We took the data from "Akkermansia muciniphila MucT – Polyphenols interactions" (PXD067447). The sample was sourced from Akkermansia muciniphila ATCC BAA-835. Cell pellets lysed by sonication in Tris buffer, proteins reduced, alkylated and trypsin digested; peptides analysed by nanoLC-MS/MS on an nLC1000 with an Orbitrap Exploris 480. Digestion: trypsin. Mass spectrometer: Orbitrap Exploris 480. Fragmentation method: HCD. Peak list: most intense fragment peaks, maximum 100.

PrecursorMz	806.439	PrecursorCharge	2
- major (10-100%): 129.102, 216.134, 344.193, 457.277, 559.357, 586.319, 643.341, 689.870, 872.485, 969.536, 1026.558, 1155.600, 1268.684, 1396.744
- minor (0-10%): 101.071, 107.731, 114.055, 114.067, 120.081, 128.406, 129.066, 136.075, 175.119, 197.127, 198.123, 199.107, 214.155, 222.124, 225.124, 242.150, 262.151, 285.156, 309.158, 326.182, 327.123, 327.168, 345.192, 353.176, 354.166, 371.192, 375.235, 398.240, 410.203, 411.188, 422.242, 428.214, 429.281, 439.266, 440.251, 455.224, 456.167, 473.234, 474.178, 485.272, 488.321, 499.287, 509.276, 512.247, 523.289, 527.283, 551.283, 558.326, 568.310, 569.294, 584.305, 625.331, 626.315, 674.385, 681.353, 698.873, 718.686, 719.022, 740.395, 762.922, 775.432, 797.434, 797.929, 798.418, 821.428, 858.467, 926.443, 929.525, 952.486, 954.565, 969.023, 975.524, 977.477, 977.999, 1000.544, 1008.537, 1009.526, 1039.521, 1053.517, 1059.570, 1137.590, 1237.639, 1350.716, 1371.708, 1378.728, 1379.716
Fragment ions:
| m/z | ion |
|---|---|
| 175.119 | y1 |
| 262.151 | y2 |
| 375.235 | y3 |
| 488.321 | y4 |
| 559.357 | y5 |
| 674.385 | y6 |
| 775.432 | y7 |
| 872.485 | y8 |
| 969.536 | y9 |
| 485.272 | y9++ |
| 1026.558 | y10 |
| 1155.600 | y11 |
| 1268.684 | y12 |
| 1396.744 | y13 |
| 698.873 | y13++ |
| 762.922 | y14++ |
| 216.134 | b2 |
| 344.193 | b3 |
| 457.277 | b4 |
| 586.319 | b5 |
| 643.341 | b6 |
| 740.395 | b7 |
| 1053.517 | b10 |
| 1237.639 | b12 |
| 1350.716 | b13 |
| 1009.526 | y10-NH3 |
| 1137.590 | y11-H2O |
| 1378.728 | y13-H2O |
| 1379.716 | y13-NH3 |
| 689.870 | y13-H2O++ |
| 198.123 | b2-H2O |
| 199.107 | b2-NH3 |
| 326.182 | b3-H2O |
| 327.168 | b3-NH3 |
| 439.266 | b4-H2O |
| 440.251 | b4-NH3 |
| 568.310 | b5-H2O |
| 569.294 | b5-NH3 |
| 625.331 | b6-H2O |
| 626.315 | b6-NH3 |
| 429.281 | a4 |
| 558.326 | a5 |
| 797.434 | precursor-H2O++ |
| 797.929 | precursor-NH3++ |
| 214.155 | QL-CO internal |
| 242.150 | QL internal |
| 371.192 | QLE internal |
| 411.188 | PPTD internal |
| 428.214 | QLEG internal |
| 499.287 | KQLE internal |
| 101.071 | Q immonium |
Sequences that fit: {"SKQLEGPPTDALLSR": "confident"}
Modified residues: none; Elemental formula: C69H118N20O24; Share of listed intensity explained: 81%; Cleavages seen: 14 of 14; Precursor neutral mass: 1610.863 Da; Residues the ladder does not order: none